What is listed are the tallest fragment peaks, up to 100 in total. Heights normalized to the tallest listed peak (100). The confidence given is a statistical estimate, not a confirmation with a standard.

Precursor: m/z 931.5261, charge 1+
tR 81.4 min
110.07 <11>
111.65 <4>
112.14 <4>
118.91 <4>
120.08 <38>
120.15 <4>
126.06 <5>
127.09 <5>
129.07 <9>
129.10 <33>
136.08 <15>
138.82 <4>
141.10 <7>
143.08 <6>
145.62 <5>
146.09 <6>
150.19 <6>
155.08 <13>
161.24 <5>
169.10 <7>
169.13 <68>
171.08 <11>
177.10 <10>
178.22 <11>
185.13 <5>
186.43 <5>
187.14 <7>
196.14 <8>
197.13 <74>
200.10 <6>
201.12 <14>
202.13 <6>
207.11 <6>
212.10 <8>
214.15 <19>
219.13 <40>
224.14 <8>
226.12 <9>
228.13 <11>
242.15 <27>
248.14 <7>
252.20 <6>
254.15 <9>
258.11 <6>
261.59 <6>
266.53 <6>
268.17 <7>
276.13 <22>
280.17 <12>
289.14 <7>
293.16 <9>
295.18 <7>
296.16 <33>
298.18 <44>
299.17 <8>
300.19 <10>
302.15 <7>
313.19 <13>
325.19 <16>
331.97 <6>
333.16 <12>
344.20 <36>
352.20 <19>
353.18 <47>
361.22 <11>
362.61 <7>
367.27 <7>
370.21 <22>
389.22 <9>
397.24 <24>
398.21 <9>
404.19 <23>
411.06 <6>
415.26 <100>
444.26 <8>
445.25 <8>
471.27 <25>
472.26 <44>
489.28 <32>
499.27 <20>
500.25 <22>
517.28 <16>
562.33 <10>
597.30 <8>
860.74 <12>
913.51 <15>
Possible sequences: {"QLAGFPVTV": 0.99}
Mods: none; Elemental formula: C44H70N10O12; Calculated mass: 930.5175 Da; Explained intensity: 48%; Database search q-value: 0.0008; From protein: Signal transducing adapter molecule 2 (STAM2, O75886); Species: Homo sapiens; Stretches of unproven order: Q1-L2, P6-V7, T8-V9
Peak labels:
415.26 y4
353.18 b4-NH3
298.18 int PVT
219.13 y2
120.08 imm F
344.20 int FPV
489.28 a5
242.15 b2
397.24 y4-H2O
500.25 b5-NH3
276.13 int AGF
370.21 b4
499.27 b5-H2O
214.15 a2
352.20 b4-H2O
517.28 b5
913.51 p-H2O
201.12 y2-H2O
313.19 b3
280.17 int PVT-H2O
300.19 y3-H2O
562.33 y5
389.22 int LAGF
597.30 b6-NH3
445.25 int FPVT
302.15 int GFP

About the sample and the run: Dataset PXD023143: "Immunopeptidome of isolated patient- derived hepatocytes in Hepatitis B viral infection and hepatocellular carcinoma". Sample: Homo sapiens. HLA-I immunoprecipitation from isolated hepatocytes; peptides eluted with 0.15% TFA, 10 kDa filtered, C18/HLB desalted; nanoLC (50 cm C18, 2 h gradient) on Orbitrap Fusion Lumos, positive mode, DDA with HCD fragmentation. Experimental condition: extract: HLA-I bound peptides (immunoprecipitation). Protease treatment was omitted before the peptides were measured. Instrument: Orbitrap Fusion Lumos (fragmentation by HCD).